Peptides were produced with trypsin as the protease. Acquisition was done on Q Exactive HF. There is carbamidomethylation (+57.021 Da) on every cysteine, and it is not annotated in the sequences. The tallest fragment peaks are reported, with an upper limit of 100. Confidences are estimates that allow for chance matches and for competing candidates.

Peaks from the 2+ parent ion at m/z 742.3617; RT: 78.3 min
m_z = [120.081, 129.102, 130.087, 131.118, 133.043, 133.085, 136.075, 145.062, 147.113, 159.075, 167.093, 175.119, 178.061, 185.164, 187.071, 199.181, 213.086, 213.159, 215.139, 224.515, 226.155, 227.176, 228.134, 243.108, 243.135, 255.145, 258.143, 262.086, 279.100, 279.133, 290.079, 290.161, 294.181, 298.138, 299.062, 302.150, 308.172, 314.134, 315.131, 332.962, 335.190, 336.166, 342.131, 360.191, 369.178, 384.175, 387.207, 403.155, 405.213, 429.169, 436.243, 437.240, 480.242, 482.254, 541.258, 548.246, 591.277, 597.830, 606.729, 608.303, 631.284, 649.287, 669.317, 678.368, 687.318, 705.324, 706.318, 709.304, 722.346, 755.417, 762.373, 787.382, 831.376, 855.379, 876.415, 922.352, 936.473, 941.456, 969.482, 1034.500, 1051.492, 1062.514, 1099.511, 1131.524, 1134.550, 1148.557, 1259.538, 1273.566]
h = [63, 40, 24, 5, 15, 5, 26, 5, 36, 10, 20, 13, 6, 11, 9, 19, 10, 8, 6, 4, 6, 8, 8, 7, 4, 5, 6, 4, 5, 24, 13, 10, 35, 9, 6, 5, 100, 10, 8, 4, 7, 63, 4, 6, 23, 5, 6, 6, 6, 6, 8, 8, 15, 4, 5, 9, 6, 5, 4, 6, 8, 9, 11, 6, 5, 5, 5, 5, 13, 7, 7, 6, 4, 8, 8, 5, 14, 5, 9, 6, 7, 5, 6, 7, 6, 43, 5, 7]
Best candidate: (+27.99)-LGHPDTLNQGEFK, 90%
Precursor error: -1.0 ppm | Explained intensity: 59% | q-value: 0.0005 | Observed mass: 1482.709 Da | Residues the ladder does not order: L1-H3, G10-E11
Ion assignments:
- 120.08: imm(F)
- 129.10: y1-H2O
- 130.09: y1-NH3
- 147.11: y1
- 159.08: internal GE-CO
- 187.07: internal GE
- 213.09: internal PD
- 215.14: internal TL
- 228.13: internal LN
- 243.11: internal NQ
- 294.18: y2
- 308.17: a3
- 314.13: internal PDT
- 315.13: internal QGE
- 336.17: b3
- 405.21: y3-H2O
- 429.17: internal NQGE
- 480.24: y4
- 541.26: internal PDTLN
- 548.25: b5
- 591.28: y5-NH3
- 608.30: y5
- 631.28: b6-H2O
- 649.29: b6
- 669.32: b12++
- 705.32: y6-NH3
- 722.35: y6
- 762.37: b7
- 876.42: b8
- 936.47: y8
- 1051.49: y9
- 1131.52: y10-NH3
- 1148.56: y10